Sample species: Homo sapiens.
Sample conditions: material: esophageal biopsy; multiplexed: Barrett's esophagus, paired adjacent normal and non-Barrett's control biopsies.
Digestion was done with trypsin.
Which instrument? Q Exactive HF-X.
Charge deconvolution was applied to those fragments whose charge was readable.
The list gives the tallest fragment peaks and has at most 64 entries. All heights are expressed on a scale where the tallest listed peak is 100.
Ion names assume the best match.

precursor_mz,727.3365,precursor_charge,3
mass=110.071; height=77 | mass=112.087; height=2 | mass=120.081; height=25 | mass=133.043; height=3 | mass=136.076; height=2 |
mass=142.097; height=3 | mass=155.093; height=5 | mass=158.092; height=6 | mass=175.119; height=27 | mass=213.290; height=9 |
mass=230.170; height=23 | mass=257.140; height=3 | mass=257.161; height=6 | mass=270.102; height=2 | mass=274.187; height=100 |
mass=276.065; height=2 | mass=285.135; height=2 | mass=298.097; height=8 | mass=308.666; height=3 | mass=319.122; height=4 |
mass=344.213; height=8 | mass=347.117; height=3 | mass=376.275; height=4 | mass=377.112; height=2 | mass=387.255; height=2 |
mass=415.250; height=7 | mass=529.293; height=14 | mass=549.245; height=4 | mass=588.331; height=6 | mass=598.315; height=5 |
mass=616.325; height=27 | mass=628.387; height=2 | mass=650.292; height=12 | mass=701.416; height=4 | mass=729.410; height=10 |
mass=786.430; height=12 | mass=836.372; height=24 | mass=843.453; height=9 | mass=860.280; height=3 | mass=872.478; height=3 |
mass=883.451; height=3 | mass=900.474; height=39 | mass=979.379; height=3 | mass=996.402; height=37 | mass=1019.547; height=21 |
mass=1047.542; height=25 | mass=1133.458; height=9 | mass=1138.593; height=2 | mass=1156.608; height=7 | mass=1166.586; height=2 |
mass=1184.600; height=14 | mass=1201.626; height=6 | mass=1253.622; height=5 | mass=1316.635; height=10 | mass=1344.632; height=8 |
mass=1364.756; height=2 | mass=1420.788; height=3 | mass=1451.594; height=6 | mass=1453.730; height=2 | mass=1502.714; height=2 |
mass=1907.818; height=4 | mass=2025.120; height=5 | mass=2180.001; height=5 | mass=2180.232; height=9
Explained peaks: y1 +R 175.119; y2 +V 274.187; y4 +C(cam)D 549.245; y5 +T 650.292; y6 +W 836.372; y7 +C(cam) 996.402; y8 +H 1133.458; y12 1451.594; b1 +(tmt)-N 344.213; b2 +A 415.250; b3 +N 529.293; b4 +S 616.325; b5 +L 729.410; b6 +G 786.430; b7 +G 843.453; b8 +G 900.474; b9 +F 1047.542; b10 +H 1184.600; b11 +C(cam) 1344.632; y1-NH3 158.092; y2-NH3 257.161; y7-NH3 979.379; b4-H2O 598.315; b8-NH3 883.451; b10-H2O 1166.586; a2 387.255; a4 588.331; a5 701.416; a8 872.478; a9 1019.547; a10 1156.608; a11 1316.635; p 2180.001; internal FH-CO 257.140; internal HC(cam)-CO 270.102; internal C(cam)D 276.065; internal FH 285.135; internal HC(cam) 298.097; internal C(cam)W-CO 319.122; internal C(cam)W 347.117; internal TC(cam)D 377.112; immonium H 110.071; immonium R-NH3 112.087; immonium F 120.081; immonium C(cam) 133.043; whole tag 230.170
Leading candidate: (tmt)-NANSLGGGFHC(cam)WTC(cam)DVR (high)
Molecular formula: C89[13C]4H139N28[15N]O28S2 | Calculated monoisotopic mass: 2178.9890 Da | Matched intensity: 90% | Cleavages seen: 15 of 16 | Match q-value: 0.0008 | From protein: Glycine amidinotransferase, mitochondrial (GATM, P50440) | Position in protein: 397-413 | Protein's organism: Homo sapiens | Neutral mass: 2178.988 Da